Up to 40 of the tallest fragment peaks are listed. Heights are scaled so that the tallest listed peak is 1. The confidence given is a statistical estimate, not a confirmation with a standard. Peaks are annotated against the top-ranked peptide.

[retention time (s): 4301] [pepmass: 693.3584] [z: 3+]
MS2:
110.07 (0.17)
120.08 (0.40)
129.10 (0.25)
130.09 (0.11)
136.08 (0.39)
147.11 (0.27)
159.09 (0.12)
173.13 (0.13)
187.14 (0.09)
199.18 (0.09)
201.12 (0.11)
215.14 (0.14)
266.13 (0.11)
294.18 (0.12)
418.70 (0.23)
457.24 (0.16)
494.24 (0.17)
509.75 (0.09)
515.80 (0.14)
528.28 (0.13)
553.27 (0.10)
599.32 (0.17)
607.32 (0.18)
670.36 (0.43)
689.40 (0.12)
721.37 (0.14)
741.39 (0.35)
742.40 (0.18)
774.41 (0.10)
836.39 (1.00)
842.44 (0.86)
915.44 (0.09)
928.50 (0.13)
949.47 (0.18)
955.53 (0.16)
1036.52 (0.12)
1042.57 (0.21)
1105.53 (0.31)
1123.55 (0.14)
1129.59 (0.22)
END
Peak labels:
b7	836.39
y8	842.44
y6	670.36
F immonium	120.08
Y immonium	136.08
y7	741.39
b10-H2O	1105.53
y1	147.11
y1-H2O	129.10
b7++	418.70
y11	1129.59
y10	1042.57
b5	607.32
b8	949.47
b4	494.24
H immonium	110.07
y5	599.32
y3	457.24
y9	955.53
b6	721.37
b10	1123.55
int IT	215.14
int LS-CO	173.13
y4	528.28
b9	1036.52
y2	294.18
b2	266.13
y1-NH3	130.09
int LS	201.12
b10-H2O++	553.27
int IT-CO	187.14
b9-H2O++	509.75
Candidate: HQLDINDLSSITAAAAYFK
Reliability: confident, 99%
Mods: none; Mass error: +2.6 ppm; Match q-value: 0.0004; Measured neutral mass: 2077.053 Da

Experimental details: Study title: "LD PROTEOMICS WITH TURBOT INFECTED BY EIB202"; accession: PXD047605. Material from Scophthalmus maximus was analysed. Conditions of this sample: material: liver lipid droplets; time: 48 hours post-injection; treatment: PBS injection (control). For digestion, trypsin was used. Setup: Q Exactive HF, HCD.